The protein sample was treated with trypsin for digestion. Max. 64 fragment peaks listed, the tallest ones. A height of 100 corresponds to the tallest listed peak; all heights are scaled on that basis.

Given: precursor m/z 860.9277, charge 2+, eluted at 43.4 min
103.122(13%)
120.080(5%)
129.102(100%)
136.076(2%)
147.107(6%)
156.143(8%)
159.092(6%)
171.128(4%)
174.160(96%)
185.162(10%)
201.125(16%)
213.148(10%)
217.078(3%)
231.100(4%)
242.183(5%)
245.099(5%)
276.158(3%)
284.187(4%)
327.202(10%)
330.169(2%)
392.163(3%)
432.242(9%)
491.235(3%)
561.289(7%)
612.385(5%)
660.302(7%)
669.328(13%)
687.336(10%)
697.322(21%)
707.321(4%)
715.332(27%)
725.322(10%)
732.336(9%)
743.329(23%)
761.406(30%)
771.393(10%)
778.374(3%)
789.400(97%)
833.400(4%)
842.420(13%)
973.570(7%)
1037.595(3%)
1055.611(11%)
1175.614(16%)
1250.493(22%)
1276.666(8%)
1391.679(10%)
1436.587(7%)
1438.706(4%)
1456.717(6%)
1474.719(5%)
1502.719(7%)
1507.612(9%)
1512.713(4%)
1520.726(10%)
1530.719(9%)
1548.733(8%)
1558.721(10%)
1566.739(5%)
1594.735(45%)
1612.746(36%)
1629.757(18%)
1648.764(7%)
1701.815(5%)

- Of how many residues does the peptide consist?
  16 residues long.

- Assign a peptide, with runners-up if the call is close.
  - SIEDTSDLVSLEGVEK	99%

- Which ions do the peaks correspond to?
  y1-18 129.102; b2 201.125; y2 276.158; b3 330.169; y4 432.242; y5 561.289; y13-18(2+) 687.336; y7 761.406; y9 973.570; y11 1175.614; y12 1276.666; y13 1391.679; y14-18 1502.719; y14 1520.726

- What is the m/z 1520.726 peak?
  m/z 1520.726 is assigned as y14, that is, the last 14 residues (EDTSDLVSLEGVEK), charge 1+.

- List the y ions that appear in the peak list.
  y2, y4, y5, y7, y9, y11, y12, y13 and y14.